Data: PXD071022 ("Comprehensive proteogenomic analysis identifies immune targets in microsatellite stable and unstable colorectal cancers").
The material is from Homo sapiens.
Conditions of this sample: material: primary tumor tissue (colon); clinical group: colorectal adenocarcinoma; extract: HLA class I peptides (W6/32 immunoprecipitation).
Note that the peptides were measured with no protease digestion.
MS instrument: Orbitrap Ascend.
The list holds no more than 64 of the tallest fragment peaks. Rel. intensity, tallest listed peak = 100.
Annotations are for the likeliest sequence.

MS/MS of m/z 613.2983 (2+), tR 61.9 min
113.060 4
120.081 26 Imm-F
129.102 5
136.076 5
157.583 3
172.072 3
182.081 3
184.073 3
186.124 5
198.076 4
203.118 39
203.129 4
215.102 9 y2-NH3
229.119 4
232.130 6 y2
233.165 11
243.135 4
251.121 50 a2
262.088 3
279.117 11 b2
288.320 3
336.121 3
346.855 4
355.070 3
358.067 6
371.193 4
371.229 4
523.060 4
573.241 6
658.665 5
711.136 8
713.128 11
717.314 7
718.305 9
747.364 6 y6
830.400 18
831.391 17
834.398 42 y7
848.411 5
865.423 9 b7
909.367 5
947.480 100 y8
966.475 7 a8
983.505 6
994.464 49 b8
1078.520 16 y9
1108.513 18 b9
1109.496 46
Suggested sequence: FMISRETENV (near certain)
Modifications: none
Molecular formula: C52H84N14O18S
Theoretical neutral mass: 1224.5809 Da
Precursor mass error: +1.0 ppm
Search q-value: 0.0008
From protein: Spectrin alpha chain, non-erythrocytic 1 (SPTAN1, Q13813)
Neutral mass: 1224.582 Da
Order not fixed by the main ion series: R5-T7